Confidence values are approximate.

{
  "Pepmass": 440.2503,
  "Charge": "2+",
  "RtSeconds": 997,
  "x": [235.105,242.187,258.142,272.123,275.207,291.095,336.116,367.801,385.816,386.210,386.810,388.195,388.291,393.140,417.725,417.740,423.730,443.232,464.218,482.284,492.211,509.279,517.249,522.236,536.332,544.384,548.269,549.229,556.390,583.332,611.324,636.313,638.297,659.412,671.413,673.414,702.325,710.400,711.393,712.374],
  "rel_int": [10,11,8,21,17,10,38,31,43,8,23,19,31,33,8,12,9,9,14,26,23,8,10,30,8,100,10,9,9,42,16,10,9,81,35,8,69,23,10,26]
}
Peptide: [+57.0215]-YDGVIKK
Confidence in the match: probable
Competing matches: nothing close
Calculated mass: 878.4862 Da
Share of listed intensity explained: 38%
Cleavages seen: 5 of 6
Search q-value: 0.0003
Source protein: Lipoamide acyltransferase component of branched-chain alpha-keto acid dehydrogenase complex, mitochondrial (DBT, P11182)
Position in protein: 114-120
Protein's organism: Homo sapiens
Explained peaks: 272.123 -> DGV internal | 275.207 -> y2 | 336.116 -> b2 | 388.291 -> y3 | 393.140 -> b3 | 492.211 -> b4 | 544.384 -> y5 | 659.412 -> y6

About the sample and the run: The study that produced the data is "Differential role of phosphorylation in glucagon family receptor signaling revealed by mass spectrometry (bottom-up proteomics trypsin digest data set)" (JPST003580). The sample analysed here came from Homo sapiens. FreeStyle 293-F lysates; anti-FLAG (or streptavidin) enrichment on AssayMap Bravo; reduction, alkylation, trypsin/Lys-C digest; nanoElute C18 80 min gradient on timsTOF Pro, DDA-PASEF and DIA-PASEF; Mascot search and Skyline quantification. Recorded for this sample: strain: FreeStyle 293-F; material: cells; treatment: biotinylated GCGR agonist; dose: 1 µM; time: 10 min. Protease for the digest: trypsin.